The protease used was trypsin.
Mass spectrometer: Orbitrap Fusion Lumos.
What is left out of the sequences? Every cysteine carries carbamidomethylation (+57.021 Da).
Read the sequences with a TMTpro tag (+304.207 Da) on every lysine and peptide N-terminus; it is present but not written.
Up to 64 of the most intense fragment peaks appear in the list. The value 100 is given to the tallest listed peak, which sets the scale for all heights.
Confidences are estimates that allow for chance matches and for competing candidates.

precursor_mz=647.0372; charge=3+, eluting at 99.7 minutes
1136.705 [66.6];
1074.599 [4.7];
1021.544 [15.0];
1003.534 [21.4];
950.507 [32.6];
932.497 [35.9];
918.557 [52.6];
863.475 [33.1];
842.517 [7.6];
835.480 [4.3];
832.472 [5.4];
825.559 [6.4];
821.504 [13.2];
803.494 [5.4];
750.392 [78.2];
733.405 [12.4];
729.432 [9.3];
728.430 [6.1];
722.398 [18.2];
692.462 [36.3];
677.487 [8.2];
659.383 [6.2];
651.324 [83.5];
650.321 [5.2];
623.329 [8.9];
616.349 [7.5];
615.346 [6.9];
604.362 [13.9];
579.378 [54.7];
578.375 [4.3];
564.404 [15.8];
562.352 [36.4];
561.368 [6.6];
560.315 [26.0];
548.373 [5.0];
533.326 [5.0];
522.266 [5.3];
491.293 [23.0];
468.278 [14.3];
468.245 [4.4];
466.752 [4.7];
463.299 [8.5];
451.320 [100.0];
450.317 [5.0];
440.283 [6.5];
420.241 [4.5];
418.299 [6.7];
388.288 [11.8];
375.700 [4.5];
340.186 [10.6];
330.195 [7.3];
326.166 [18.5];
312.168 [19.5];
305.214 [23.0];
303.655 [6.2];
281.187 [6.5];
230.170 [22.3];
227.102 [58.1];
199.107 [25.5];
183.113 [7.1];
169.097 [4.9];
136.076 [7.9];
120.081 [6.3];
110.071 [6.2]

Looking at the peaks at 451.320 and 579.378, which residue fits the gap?
The gap amounts to 128.058; the matching residue is glutamine (Q) at residue mass 128.059.

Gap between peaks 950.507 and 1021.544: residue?
Difference 71.037, in line with alanine (A) (residue mass 71.037).

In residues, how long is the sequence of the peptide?
Residue count: 11.

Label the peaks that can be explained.
169.097 internal-AP | 199.107 internal-PE-CO | 227.102 internal-PE | 305.214 whole tag | 340.186 internal-PEI | 451.320 y1+ | 463.299 a1+ | 468.245 internal-PEIQ | 491.293 b1+ | 561.368 y2-H2O+ | 562.352 y2-NH3+ | 579.378 y2+ | 623.329 a2+ | 651.324 b2+ | 692.462 y3+ | 722.398 a3+ | 750.392 b3+ | 803.494 y4-H2O+ | 821.504 y4+ | 835.480 a4+ | 863.475 b4+ | 918.557 y5+ | 932.497 b5-H2O+ | 950.507 b5+ | 1003.534 b6-H2O+ | 1021.544 b6+

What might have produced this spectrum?
WCVLSAPEIQK
Estimated probability: 0.99